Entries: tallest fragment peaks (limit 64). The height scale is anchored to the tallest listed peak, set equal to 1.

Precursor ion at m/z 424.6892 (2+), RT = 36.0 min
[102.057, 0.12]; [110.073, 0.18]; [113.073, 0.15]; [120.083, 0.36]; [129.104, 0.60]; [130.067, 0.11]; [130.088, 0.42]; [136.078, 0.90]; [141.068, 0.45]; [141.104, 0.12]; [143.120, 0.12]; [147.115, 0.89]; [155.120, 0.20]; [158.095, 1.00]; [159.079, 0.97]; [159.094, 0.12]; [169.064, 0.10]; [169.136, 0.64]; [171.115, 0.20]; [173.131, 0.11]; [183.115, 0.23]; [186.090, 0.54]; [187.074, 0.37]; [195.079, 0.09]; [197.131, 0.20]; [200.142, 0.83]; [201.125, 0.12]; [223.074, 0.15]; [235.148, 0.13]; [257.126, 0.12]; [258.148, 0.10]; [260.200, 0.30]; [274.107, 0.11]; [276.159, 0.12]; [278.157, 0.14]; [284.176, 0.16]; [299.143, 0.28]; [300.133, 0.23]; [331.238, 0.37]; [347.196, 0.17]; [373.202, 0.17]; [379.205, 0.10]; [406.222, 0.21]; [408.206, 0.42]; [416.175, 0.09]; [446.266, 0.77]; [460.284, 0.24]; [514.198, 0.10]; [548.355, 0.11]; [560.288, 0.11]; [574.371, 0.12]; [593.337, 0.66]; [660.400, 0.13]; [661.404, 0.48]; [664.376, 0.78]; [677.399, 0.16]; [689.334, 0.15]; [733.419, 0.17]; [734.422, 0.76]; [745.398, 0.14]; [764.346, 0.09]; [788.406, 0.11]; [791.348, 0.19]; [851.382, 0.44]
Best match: GED(-h2o)WTMK
Probability: 0.60
Next best: GE(-h2o)DWTMK (0.05); GEDWT(-h2o)MK (0.05)
Measured neutral mass: 847.364 Da
Fragment annotation for the first candidate: immonium E at 102.057, y1-H2O at 129.104, y1-NH3 at 130.088, y1 at 147.115, a2 at 159.079, immonium W at 159.094, b2-H2O at 169.064, b2 at 187.074, y2 at 278.157, y3 at 379.205, p-NH3(2+) at 416.175, y6 at 791.348

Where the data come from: The protein sample was treated with trypsin for digestion. Measured on Q Exactive HF-X (HCD).